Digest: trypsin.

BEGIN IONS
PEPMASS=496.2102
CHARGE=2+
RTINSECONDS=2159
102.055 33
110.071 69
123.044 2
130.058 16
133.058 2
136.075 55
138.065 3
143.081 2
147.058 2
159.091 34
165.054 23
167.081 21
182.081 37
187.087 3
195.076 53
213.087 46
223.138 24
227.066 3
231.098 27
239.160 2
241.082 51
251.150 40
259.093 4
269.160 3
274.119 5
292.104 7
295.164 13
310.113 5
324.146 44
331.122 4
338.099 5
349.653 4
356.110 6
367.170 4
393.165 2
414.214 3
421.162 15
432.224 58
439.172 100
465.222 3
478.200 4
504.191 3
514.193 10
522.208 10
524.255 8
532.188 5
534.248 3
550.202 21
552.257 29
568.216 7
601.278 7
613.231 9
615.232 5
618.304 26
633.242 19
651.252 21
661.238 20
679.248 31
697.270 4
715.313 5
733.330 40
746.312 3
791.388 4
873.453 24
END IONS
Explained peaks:
mz,ion
182.08,y(1)
295.16,y(2)
432.22,y(3)
618.30,y(4)
733.33,y(5)
367.17,y(5)++
259.09,b(2)
414.21,y(3)-H2O
715.31,y(5)-H2O
241.08,b(2)-H2O
356.11,b(3)-H2O
679.25,b(5)-H2O
102.06,a(1)
231.10,a(2)
251.15,internal HL
324.15,internal WH
439.17,internal DWH
552.26,internal DWHL
568.22,internal EDWH
110.07,imm. H
136.08,imm. Y
159.09,imm. W
Best candidate: EEDWHLY
Reliability: 0.50
Alternatives: EEDWHIY, 0.50